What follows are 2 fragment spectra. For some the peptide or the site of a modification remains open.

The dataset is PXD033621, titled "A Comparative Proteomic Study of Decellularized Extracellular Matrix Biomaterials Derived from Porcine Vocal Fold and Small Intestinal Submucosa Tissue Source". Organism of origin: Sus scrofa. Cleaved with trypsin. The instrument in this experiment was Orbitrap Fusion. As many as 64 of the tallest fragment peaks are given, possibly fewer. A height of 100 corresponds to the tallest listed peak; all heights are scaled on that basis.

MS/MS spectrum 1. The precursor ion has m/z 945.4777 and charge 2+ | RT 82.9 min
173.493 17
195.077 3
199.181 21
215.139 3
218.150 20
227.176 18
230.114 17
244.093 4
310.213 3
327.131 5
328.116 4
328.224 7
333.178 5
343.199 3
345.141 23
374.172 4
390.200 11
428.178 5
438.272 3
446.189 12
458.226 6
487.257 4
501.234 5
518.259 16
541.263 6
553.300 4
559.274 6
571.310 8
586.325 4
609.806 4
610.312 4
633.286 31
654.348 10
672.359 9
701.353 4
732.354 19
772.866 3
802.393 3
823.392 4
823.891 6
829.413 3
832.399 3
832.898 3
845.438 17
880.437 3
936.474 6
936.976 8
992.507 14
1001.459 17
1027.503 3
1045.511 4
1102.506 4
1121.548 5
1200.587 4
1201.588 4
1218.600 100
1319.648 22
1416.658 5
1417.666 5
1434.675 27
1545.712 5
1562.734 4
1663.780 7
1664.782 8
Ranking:
1. ILTQDTPEFLVDQGN[+0.9840]AK | secure
Mods: deamidation on N15
Precursor mass error: -0.5 ppm
Protein: BPI fold containing family B member 1 (BPIFB1, A0A4X1T1S8)
Species: Sus scrofa
Fragment matches: 199.181: a2, 215.139: internal LT, 218.150: y2, 227.176: b2, 230.114: internal TQ, 244.093: internal QD, 310.213: b3-H2O, 327.131: internal TQD-H2O, 328.224: b3, 333.178: y3, 343.199: internal LTQ, 345.141: internal TQD, 374.172: internal PEF, 390.200: y4, 438.272: b4-H2O, 446.189: internal TQDT, 458.226: internal LTQD, 487.257: internal PEFL, 501.234: y5-NH3, 518.259: y5, 553.300: b5-H2O, 571.310: b5, 586.325: internal PEFLV, 609.806: y11++, 610.312: y11++ 13C, 633.286: y6, 654.348: b6-H2O, 672.359: b6, 701.353: internal PEFLVD, 732.354: y7, 772.866: y14-H2O++, 823.392: y15-H2O++, 823.891: y15-NH3++, 832.399: y15++, 832.898: y15++ 13C, 845.438: y8, 880.437: b8-H2O, 936.474: prec-H2O++, 936.976: prec-NH3++, 992.507: y9, 1027.503: b9-H2O, 1045.511: b9, 1121.548: y10, 1200.587: y11-H2O, 1201.588: y11-NH3, 1218.600: y11, 1319.648: y12, 1416.658: y13-H2O, 1417.666: y13-NH3, 1434.675: y13, 1545.712: y14-NH3, 1562.734: y14, 1663.780: y15, 1664.782: y15 13C

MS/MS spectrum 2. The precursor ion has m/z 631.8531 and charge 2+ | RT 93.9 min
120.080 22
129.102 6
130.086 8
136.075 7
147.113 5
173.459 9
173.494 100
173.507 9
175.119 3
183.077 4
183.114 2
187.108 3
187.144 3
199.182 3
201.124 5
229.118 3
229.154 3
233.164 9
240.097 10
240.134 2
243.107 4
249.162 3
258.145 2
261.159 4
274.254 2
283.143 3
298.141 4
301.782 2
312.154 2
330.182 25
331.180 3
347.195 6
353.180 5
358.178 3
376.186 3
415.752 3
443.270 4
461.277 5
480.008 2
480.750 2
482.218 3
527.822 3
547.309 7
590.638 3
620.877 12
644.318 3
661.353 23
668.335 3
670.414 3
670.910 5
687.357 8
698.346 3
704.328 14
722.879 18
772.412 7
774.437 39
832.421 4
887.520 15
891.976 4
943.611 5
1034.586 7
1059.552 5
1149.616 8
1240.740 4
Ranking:
1. LS[+27.9949]FLLNSIAEK | favoured
2. [+27.9949]-LSFLLNSIAEK | outside chance
Protein: BPI fold containing family B member 1 (BPIFB1, A0A4X1T1S8)
Species: Sus scrofa
Fragment matches, taking the likeliest candidate: 120.080: imm F, 129.102: y1-H2O, 130.086: y1-NH3, 147.113: y1, 201.124: a2, 229.118: b2, 258.145: y2-H2O, 331.180: y6++, 347.195: y3, 358.178: b3-H2O, 376.186: b3, 547.309: y5, 661.353: y6, 774.437: y7, 887.520: y8, 1034.586: y9, 1149.616: y10